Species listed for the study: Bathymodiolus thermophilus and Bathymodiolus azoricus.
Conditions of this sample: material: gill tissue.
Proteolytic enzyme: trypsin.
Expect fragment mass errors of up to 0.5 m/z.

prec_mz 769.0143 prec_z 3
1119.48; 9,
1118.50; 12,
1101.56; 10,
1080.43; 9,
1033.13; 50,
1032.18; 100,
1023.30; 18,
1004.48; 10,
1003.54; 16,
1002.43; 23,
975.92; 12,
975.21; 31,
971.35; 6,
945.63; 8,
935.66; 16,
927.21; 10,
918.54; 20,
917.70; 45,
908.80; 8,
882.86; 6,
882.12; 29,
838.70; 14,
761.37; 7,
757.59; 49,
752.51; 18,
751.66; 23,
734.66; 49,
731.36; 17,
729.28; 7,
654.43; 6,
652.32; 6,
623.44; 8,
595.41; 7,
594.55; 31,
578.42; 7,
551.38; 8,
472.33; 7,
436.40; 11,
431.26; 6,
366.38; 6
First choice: NKNDASGSGTADGKGSGSYDAFAK
Conf.: high
Chemical formula: C94H145N29O39 | Theoretical neutral mass: 2304.0254 Da | Precursor error: -1.9 ppm | Observed mass: 2304.021 Da
Fragment matches:
1119.48; 9 [b12 isotope],
1118.50; 12 [b12],
1101.56; 10 [?],
1080.43; 9 [b23++],
1033.13; 50 [?],
1032.18; 100 [y22++],
1023.30; 18 [?],
1004.48; 10 [?],
1003.54; 16 [?],
1002.43; 23 [y10],
975.92; 12 [?],
975.21; 31 [y21++],
971.35; 6 [b21++],
945.63; 8 [y9],
935.66; 16 [b20++],
927.21; 10 [?],
918.54; 20 [?],
917.70; 45 [y20++],
908.80; 8 [?],
882.86; 6 [?],
882.12; 29 [y19++],
838.70; 14 [y18++],
761.37; 7 [?],
757.59; 49 [?],
752.51; 18 [?],
751.66; 23 [?],
734.66; 49 [?],
731.36; 17 [y23+++],
729.28; 7 [?],
654.43; 6 [?],
652.32; 6 [?],
623.44; 8 [?],
595.41; 7 [?],
594.55; 31 [y12++],
578.42; 7 [?],
551.38; 8 [y5],
472.33; 7 [b4],
436.40; 11 [y4],
431.26; 6 [?],
366.38; 6 [?]